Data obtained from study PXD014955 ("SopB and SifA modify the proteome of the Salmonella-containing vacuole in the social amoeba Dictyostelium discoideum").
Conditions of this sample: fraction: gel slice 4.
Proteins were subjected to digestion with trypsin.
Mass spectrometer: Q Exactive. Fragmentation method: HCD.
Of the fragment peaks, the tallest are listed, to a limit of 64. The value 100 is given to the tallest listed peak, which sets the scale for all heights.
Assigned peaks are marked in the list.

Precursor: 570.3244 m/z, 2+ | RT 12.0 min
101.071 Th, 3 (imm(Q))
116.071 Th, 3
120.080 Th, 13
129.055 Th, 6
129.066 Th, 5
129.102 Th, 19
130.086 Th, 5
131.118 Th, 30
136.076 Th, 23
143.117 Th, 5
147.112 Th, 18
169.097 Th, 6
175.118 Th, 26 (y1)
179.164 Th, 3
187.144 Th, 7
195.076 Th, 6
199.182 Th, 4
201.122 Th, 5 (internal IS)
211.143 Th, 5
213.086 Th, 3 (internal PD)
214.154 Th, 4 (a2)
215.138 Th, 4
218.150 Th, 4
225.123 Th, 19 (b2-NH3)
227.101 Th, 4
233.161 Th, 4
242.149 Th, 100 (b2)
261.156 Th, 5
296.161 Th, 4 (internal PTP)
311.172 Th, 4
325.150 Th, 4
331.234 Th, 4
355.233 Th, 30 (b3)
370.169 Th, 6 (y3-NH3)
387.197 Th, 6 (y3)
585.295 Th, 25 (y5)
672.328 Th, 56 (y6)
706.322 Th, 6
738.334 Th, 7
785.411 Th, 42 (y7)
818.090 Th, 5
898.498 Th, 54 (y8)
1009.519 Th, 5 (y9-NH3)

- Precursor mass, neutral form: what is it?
  1138.634 Da. Working: subtract the proton mass 1.00728 from the m/z, then multiply by 2.

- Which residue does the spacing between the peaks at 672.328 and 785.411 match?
  Taking the difference yields 113.083, in agreement with leucine or isoleucine (L/I), residue mass 113.084.

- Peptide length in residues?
  Its length is 10 residues.

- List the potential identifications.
  LQLISPTPDR
How sure: very strong, 99%

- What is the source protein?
  GTP-binding protein 1 (gtpbp1, Q54D77, Dictyostelium discoideum), residues 116 to 125.

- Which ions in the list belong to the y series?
  y1, y3, y5, y6, y7 and y8.

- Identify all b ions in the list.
  b2 and b3.

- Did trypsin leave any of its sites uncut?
  None.